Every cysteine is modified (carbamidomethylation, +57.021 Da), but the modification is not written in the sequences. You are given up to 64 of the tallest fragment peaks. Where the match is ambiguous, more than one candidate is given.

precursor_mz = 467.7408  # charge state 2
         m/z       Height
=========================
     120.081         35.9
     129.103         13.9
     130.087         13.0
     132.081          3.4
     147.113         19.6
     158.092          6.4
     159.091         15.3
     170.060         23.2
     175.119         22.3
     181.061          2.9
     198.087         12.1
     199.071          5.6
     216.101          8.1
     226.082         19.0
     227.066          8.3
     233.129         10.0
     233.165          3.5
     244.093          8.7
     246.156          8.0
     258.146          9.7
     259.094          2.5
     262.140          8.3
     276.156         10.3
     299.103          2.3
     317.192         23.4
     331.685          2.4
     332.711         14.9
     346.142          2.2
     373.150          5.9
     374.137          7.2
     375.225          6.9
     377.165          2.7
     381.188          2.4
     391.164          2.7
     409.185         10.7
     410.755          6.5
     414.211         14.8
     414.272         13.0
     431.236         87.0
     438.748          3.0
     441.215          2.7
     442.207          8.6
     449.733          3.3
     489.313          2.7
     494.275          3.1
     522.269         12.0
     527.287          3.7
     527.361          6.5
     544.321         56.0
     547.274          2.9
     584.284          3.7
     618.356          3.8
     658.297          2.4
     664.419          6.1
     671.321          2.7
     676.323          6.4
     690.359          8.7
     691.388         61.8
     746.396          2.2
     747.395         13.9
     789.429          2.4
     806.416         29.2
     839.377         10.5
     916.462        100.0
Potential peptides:
- QDFLNAAR, 99%
Mods: none
Calculated monoisotopic mass: 933.4668 Da
Backbone bonds with an ion: 7 of 7
Precursor neutral mass: 933.467 Da
Matched peaks:
431.236	y4
691.388	y6
544.321	y5
120.081	imm F
806.416	y7
317.192	y3
175.119	y1
226.082	b2-H2O
414.211	y4-NH3
244.093	b2
227.066	b2-NH3
216.101	a2
246.156	y2
374.137	b3-NH3
158.092	y1-NH3
373.150	b3-H2O
391.164	b3
671.321	b6-H2O

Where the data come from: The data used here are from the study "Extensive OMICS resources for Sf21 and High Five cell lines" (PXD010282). Organisms in this study: Spodoptera frugiperda and Trichoplusia ni. Recorded for this sample: strain: High Five; material: cells; extract: tryptic peptides, high pH reversed-phase prefractionated; method: MaxQuant Andromeda peak list, HCD FTMS. The peptides come from proteins digested with trypsin. The software merged each recognised isotope cluster into one peak at charge 1.